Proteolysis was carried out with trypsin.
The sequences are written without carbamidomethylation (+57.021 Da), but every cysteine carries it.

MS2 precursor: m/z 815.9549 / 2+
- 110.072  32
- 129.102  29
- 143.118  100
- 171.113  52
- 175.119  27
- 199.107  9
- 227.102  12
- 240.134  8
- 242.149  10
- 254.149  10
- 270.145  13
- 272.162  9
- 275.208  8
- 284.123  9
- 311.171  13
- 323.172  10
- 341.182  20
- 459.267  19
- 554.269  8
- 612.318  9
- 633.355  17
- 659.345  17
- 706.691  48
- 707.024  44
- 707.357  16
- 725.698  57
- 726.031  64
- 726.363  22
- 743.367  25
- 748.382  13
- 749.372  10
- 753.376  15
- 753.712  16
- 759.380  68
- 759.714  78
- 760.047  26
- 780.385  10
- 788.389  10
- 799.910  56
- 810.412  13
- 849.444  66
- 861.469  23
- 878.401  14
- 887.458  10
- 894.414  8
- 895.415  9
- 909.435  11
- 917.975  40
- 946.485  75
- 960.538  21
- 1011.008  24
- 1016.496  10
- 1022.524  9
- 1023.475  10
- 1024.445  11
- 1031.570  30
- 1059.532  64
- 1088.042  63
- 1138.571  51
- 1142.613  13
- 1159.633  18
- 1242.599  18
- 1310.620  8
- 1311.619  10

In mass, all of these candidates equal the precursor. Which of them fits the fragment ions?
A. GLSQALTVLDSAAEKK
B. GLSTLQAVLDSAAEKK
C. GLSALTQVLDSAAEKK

GLSTLQAVLDSAAEKK (B).

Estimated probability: 0.99
Peak assignments:
mz,ion
143.118,a2+
171.113,b2+
1031.570,y10+
129.102,y1-H2O+
861.469,y8+
960.538,y9+
341.182,b4-H2O+
1159.633,y11+
633.355,y6+
1142.613,y11-NH3+
748.382,y7+
275.208,y2+
240.134,b3-H2O+